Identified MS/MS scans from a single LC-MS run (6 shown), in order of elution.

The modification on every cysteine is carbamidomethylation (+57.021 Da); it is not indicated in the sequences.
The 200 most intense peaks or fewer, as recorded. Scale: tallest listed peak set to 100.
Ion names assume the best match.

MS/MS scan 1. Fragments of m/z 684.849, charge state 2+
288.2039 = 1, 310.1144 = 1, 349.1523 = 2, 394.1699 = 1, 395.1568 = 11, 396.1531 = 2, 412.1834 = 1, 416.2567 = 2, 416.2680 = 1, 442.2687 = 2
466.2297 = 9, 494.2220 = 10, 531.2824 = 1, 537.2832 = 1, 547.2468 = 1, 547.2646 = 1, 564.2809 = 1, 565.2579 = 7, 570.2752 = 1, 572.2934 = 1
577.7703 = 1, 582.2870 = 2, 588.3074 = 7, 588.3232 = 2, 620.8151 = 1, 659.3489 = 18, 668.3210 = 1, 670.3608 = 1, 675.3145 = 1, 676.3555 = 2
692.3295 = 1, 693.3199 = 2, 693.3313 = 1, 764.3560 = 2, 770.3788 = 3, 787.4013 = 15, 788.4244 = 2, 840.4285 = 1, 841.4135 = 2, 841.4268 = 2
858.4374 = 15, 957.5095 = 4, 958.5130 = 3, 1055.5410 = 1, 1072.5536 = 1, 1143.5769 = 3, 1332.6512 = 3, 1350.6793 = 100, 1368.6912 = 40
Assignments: 288.2039 = y2 | 394.1699 = b4-H2O | 395.1568 = b4-NH3 | 412.1834 = b4 | 416.2567 = y3 | 494.2220 = b5-NH3 | 531.2824 = y4 | 564.2809 = b6-H2O | 565.2579 = b6-NH3 | 572.2934 = y11++ | 582.2870 = b6 | 588.3074 = y5 | 620.8151 = y12++ | 659.3489 = y6 | 692.3295 = b7-H2O | 693.3199 = b7-NH3 | 693.3313 = b7-H2O iso1 | 764.3560 = b8-NH3 | 770.3788 = y7-NH3 | 787.4013 = y7 | 840.4285 = y8-H2O | 841.4135 = y8-NH3 | 858.4374 = y8 | 957.5095 = y9 | 958.5130 = y9 iso1 | 1072.5536 = y10 | 1143.5769 = y11 | 1368.6912 = precursor
Best match: QPADVAQAGDQIR (almost certain, 99%)
Modified residues: none; Chemical formula: C56H93N19O21; Cleavages seen: 11 of 12; Observed mass: 1367.683 Da

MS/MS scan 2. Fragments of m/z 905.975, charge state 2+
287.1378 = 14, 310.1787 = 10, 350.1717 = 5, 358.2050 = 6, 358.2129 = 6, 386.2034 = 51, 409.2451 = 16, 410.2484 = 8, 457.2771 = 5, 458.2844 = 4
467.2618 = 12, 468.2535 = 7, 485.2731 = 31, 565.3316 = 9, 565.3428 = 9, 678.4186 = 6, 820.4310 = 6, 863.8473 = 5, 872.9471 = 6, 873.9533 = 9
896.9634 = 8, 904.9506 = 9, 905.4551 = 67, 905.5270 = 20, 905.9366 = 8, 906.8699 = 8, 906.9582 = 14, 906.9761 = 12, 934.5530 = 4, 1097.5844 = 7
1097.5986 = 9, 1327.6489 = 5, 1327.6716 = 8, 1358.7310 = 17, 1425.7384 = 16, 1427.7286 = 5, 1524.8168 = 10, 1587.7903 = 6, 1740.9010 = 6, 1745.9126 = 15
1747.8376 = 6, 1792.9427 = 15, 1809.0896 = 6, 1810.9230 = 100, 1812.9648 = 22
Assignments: 287.1378 = b3 | 310.1787 = y2 | 386.2034 = b4 | 409.2451 = y3 | 410.2484 = y3 iso1 | 457.2771 = a5 | 467.2618 = b5-H2O | 485.2731 = b5 | 565.3316 = y5 | 678.4186 = y6 | 896.9634 = precursor-H2O++ | 1097.5986 = y9 | 1425.7384 = y12 | 1524.8168 = y13
Best match: ATNVVDNYQQLGVVYK (almost certain, 99%)
Modified residues: none; Chemical formula: C81H127N21O26; Cleavages seen: 8 of 15; Observed mass: 1809.935 Da

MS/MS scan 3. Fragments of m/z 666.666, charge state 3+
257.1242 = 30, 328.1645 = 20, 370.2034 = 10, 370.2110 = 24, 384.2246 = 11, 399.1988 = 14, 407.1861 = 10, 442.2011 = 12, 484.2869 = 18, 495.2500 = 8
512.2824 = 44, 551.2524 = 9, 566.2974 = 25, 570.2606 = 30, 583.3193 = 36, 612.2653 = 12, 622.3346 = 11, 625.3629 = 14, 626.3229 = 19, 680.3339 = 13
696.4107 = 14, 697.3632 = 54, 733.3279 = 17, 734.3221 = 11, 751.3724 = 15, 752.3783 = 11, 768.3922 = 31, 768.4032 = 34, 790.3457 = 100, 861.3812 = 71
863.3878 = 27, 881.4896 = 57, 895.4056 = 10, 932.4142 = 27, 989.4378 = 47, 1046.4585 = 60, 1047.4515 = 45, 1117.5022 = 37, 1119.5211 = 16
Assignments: 257.1242 = b3 | 370.2110 = b4 | 484.2869 = a6 | 495.2500 = b6-NH3 | 512.2824 = b6 | 566.2974 = b7-NH3 | 570.2606 = y4 | 583.3193 = b7 | 622.3346 = b8-H2O | 680.3339 = b9-NH3 | 697.3632 = b9 | 733.3279 = y5 | 751.3724 = b10-NH3 | 752.3783 = b10-NH3 iso1 | 768.4032 = b10 | 790.3457 = y6 | 861.3812 = y7 | 881.4896 = b11 | 932.4142 = y8 | 989.4378 = y9 | 1046.4585 = y10 | 1117.5022 = y11
Best match: NAALAAAGGALAGGAAGYYMEK (almost certain, 99%)
Modified residues: none; Chemical formula: C87H136N24O28S; Cleavages seen: 14 of 21; Observed mass: 1996.976 Da

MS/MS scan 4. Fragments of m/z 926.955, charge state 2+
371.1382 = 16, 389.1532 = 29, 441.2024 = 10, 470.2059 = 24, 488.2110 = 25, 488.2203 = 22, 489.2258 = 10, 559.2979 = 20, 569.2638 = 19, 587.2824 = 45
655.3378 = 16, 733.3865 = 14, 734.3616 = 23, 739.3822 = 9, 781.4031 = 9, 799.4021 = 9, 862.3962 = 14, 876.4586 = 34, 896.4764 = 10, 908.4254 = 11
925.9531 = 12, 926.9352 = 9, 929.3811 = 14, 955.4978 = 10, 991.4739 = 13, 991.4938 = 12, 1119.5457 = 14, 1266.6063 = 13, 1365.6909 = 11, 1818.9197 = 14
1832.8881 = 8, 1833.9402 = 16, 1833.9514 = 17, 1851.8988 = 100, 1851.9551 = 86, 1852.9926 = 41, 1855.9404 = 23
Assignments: 371.1382 = b3-H2O | 389.1532 = b3 | 470.2059 = b4-H2O | 488.2203 = b4 | 489.2258 = b4 iso1 | 587.2824 = b5 | 734.3616 = b6 | 862.3962 = b7 | 876.4586 = y8 | 991.4938 = y9 | 1119.5457 = y10 | 1266.6063 = y11 | 1365.6909 = y12
Best match: EMQVVFQDPYGSLSPR (highly likely, 90%)
Modified residues: none; Chemical formula: C82H125N21O26S; Cleavages seen: 6 of 15; Observed mass: 1851.895 Da

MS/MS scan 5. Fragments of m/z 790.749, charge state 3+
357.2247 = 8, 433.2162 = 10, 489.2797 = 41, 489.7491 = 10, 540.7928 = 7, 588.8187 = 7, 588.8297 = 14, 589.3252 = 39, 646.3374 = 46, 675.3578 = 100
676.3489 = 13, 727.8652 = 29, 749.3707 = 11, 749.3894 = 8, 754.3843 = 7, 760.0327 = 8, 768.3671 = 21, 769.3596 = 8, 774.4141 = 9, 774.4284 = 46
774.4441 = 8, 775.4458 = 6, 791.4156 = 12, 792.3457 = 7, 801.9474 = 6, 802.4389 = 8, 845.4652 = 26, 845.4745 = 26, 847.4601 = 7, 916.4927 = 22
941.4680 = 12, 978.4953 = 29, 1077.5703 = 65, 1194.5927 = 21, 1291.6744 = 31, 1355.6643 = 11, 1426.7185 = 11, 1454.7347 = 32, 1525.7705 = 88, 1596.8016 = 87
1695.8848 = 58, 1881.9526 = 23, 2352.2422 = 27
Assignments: 357.2247 = y3-H2O | 433.2162 = b9++ | 489.2797 = y4 | 489.7491 = b10++ | 588.8187 = b12++ | 646.3374 = b13++ | 675.3578 = y5 | 727.8652 = b14++ | 754.3843 = b15-H2O++ | 768.3671 = b8 | 774.4284 = y6 | 801.9474 = y14++ | 845.4652 = y7 | 916.4927 = y8 | 941.4680 = b18++ | 978.4953 = b10 | 1077.5703 = b11 | 1194.5927 = y10 | 1291.6744 = b13 | 1454.7347 = b14 | 1525.7705 = b15 | 1596.8016 = b16 | 1695.8848 = b17 | 1881.9526 = b18
Best match: GERPADAAPLVVDYAAVWNSIR (almost certain, 99%)
Modified residues: none; Chemical formula: C106H164N30O32; Cleavages seen: 11 of 21; Observed mass: 2369.225 Da

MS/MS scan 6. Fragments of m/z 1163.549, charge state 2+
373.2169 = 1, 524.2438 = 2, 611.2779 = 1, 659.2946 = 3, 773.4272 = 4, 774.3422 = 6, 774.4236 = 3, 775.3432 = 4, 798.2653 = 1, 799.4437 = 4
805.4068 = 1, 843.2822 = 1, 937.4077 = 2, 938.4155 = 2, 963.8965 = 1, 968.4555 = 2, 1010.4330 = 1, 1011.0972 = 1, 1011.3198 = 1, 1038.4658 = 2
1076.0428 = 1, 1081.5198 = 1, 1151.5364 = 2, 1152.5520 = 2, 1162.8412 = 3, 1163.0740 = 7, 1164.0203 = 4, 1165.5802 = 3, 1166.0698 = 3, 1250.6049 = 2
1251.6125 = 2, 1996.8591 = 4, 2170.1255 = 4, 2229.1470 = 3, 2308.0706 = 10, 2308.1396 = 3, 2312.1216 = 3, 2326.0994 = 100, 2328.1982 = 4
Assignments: 524.2438 = y4 | 611.2779 = y5 | 774.3422 = y6 | 775.3432 = y6 iso1 | 937.4077 = y7 | 1151.5364 = y9 | 1250.6049 = y10 | 1251.6125 = y10 iso1 | 2326.0994 = precursor
Best match: QVDDLTQFEVLTYYSDSFR (highly likely, 90%)
Modified residues: none; Chemical formula: C105H152N24O36; Cleavages seen: 6 of 18; Observed mass: 2325.083 Da

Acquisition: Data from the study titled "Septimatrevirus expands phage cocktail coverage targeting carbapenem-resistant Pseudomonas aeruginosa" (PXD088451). The protein sample was treated with trypsin for digestion. The instrument was timsTOF HT.